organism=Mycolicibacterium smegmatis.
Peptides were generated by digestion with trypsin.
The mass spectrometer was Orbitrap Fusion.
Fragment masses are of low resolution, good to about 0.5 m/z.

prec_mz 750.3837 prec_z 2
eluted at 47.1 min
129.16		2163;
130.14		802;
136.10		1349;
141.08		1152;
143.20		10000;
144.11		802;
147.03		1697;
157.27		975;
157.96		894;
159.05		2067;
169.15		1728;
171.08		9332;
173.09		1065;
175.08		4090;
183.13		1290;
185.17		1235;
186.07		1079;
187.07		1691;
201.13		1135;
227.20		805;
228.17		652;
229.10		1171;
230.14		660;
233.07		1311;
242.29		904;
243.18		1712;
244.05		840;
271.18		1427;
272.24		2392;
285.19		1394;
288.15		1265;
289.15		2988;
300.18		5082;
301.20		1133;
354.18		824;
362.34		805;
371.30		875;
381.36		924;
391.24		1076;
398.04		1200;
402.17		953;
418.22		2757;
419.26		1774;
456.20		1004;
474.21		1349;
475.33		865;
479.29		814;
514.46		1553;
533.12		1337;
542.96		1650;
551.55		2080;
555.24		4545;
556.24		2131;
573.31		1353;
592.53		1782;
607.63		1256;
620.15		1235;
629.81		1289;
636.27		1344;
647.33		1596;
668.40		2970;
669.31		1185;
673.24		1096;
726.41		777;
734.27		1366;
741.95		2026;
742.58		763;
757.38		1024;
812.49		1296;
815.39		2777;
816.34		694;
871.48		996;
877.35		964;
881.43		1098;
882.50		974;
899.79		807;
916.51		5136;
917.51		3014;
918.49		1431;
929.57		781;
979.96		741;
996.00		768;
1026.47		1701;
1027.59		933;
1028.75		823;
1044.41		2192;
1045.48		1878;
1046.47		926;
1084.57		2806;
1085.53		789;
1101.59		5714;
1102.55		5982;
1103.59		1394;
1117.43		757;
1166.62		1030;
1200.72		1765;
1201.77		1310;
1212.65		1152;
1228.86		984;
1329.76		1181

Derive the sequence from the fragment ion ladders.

Precursor m/z = 750.3837, charge = 2+, neutral mass = 1498.753 Da.

y series, read from the C-terminus, starting from water plus a proton (19.018):
y1 175.08: +156.06 = R
y2 289.15: +114.07 = N
y3 418.22: +129.07 = E
y4 555.24: +137.02 = H
y5 668.40: +113.16 = L/I
y6 815.39: +146.99 = F
y7 916.51: +101.12 = T
y8 1044.41: +127.90 = K/Q
y9 1101.59: +57.18 = G
y10 1200.72: +99.13 = V
y11 1329.76: +129.04 = E
From the last y ion to the intact peptide (MH+): 170.00 = maybe A + V, or G + L/I; order not shown

b ladder, read from the N-terminal end, beginning with a proton (1.007):
b2 171.08: +170.07 = maybe A + V, or G + L/I; order not shown
b3 300.18: +129.10 = E
b ion 456.20: +156.02 = maybe R, or G + V; order not shown

These steps get as far as <170.07>EVG(K/Q)TFLHENR, leaving the gaps open. Mass does not tell L from I, so L stands for either.

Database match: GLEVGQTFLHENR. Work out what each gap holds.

170.07: GL, 170.106 by calculation
Total: 1498.753 Da calculated, 1498.753 Da from the precursor.

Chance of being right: 99%
Ions assigned: 143.20: a2; 171.08: b2; 175.08: y1; 271.18: y2-H2O; 272.24: a3 or y2-NH3; 289.15: y2; 300.18: b3; 371.30: a4; 418.22: y3; 456.20: b5; 555.24: y4; 556.24: y4 M+1; 668.40: y5; 669.31: y5 M+1; 815.39: y6; 816.34: y6 M+1; 916.51: y7; 917.51: y7 M+1; 1026.47: y8-H2O; 1027.59: y8-H2O M+1; 1044.41: y8; 1101.59: y9; 1200.72: y10; 1201.77: y10 M+1; 1329.76: y11